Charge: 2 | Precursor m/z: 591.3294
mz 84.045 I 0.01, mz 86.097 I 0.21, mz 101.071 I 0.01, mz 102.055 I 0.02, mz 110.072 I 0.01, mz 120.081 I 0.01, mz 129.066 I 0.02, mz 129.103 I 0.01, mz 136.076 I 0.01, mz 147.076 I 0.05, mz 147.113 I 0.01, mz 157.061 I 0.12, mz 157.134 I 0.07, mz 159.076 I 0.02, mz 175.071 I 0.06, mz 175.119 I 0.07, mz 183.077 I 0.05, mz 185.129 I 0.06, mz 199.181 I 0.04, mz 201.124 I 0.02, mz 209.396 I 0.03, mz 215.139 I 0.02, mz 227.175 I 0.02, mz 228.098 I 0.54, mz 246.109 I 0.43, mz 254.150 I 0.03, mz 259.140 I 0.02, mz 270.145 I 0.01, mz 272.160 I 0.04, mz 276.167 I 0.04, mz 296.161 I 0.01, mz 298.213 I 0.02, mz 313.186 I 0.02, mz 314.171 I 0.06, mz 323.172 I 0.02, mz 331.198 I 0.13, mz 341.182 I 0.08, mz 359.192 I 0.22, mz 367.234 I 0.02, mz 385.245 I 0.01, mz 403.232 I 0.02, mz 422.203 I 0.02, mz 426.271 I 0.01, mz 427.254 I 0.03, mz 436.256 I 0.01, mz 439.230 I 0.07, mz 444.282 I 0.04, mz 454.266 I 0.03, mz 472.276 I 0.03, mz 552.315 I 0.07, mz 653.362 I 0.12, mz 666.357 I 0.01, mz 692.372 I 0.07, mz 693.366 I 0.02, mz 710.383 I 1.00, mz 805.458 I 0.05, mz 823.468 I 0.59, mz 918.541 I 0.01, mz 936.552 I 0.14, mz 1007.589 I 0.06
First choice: SSALLGTLYTR [0.99]
Explained intensity: 91%; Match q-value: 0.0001; Taxon: Synechocystis sp.
Labelled peaks:
mz 84.045 I 0.01 label ?, mz 86.097 I 0.21 label immonium L/I, mz 101.071 I 0.01 label ?, mz 102.055 I 0.02 label ?, mz 110.072 I 0.01 label ?, mz 120.081 I 0.01 label ?, mz 129.066 I 0.02 label ?, mz 129.103 I 0.01 label ?, mz 136.076 I 0.01 label immonium Y, mz 147.076 I 0.05 label a(2), mz 147.113 I 0.01 label ?, mz 157.061 I 0.12 label b(2)-H2O, mz 157.134 I 0.07 label int. AL-CO, mz 159.076 I 0.02 label int. SA, mz 175.071 I 0.06 label b(2), mz 175.119 I 0.07 label y(1), mz 183.077 I 0.05 label ?, mz 185.129 I 0.06 label int. AL, mz 199.181 I 0.04 label int. LL-CO, mz 201.124 I 0.02 label ?, mz 209.396 I 0.03 label ?, mz 215.139 I 0.02 label int. TL, mz 227.175 I 0.02 label int. LL, mz 228.098 I 0.54 label b(3)-H2O, mz 246.109 I 0.43 label b(3), mz 254.150 I 0.03 label int. SAL-H2O, mz 259.140 I 0.02 label y(2)-NH3, mz 270.145 I 0.01 label ?, mz 272.160 I 0.04 label int. SAL, mz 276.167 I 0.04 label y(2), mz 296.161 I 0.01 label ?, mz 298.213 I 0.02 label int. ALL, mz 313.186 I 0.02 label ?, mz 314.171 I 0.06 label ?, mz 323.172 I 0.02 label ?, mz 331.198 I 0.13 label a(4), mz 341.182 I 0.08 label b(4)-H2O, mz 359.192 I 0.22 label b(4), mz 367.234 I 0.02 label ?, mz 385.245 I 0.01 label int. SALL, mz 403.232 I 0.02 label y(7)-H2O^2+, mz 422.203 I 0.02 label y(3)-NH3, mz 426.271 I 0.01 label ?, mz 427.254 I 0.03 label ?, mz 436.256 I 0.01 label ?, mz 439.230 I 0.07 label y(3), mz 444.282 I 0.04 label a(5), mz 454.266 I 0.03 label b(5)-H2O, mz 472.276 I 0.03 label b(5), mz 552.315 I 0.07 label y(4), mz 653.362 I 0.12 label y(5), mz 666.357 I 0.01 label ?, mz 692.372 I 0.07 label y(6)-H2O, mz 693.366 I 0.02 label ?, mz 710.383 I 1.00 label y(6), mz 805.458 I 0.05 label y(7)-H2O, mz 823.468 I 0.59 label y(7), mz 918.541 I 0.01 label y(8)-H2O, mz 936.552 I 0.14 label y(8), mz 1007.589 I 0.06 label y(9)

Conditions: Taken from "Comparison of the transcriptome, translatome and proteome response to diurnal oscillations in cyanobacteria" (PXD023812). Sample: Synechocystis sp. PCC 6803 substr. GT-I. Conditions of this sample: strain: PCC 6803 substrain GT-I; material: cells; medium: BG-11; setting: turbidostat photobioreactor, artificial day-night light regime, 7% CO2. Protein cleavage by trypsin. The instrument in this experiment was Q Exactive HF; ions were fragmented by HCD.